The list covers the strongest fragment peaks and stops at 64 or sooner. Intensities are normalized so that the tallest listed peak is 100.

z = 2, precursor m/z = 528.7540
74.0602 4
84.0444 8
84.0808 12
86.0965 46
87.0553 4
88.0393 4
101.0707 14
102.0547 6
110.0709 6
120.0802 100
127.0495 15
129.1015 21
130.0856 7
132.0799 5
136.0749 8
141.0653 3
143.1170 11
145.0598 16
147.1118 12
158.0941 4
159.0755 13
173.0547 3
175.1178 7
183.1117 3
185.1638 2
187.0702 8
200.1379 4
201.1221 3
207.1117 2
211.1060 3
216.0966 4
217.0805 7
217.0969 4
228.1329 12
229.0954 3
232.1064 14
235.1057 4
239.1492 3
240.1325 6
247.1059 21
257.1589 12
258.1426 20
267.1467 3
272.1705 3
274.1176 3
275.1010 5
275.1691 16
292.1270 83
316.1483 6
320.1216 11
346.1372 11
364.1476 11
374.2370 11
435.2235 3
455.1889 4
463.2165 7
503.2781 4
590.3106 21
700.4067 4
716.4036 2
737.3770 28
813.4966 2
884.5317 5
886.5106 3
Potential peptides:
1. [+57.0215]-DFFSEVQK - leaning
2. D[+57.0215]FFSEVQK - doubtful
The doubt is over which residue is modified.
Source protein: Transketolase (PTTT1_LOCUS46362, A0A8J9SVE5); Neutral mass: 1055.493 Da
Fragment ions for the leading candidate: y1 at 147.1118 | y2 at 275.1691 | y3 at 374.2370 | y4 at 503.2781 | y5 at 590.3106 | y6 at 737.3770 | b1 at 173.0547 | b2 at 320.1216 | y1-H2O at 129.1015 | y1-NH3 at 130.0856 | y2-H2O at 257.1589 | y2-NH3 at 258.1426 | a1 at 145.0598 | a2 at 292.1270 | internal VQ-CO at 200.1379 | internal FS-CO at 207.1117 | internal SE at 217.0805 | internal FS-H2O at 217.0969 | internal VQ at 228.1329 | internal FS at 235.1057 | internal SEV at 316.1483 | internal FSE-H2O at 346.1372 | internal FSE at 364.1476 | internal FSEV at 463.2165 | immonium E-H2O at 84.0444 | immonium K-NH3 at 84.0808 | immonium D at 88.0393 | immonium Q at 101.0707 | immonium E at 102.0547 | immonium F at 120.0802

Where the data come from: The biological material was derived from Phaeodactylum tricornutum. The sample: material: cells. The enzyme used for digestion was trypsin. The instrument used was Q Exactive Plus.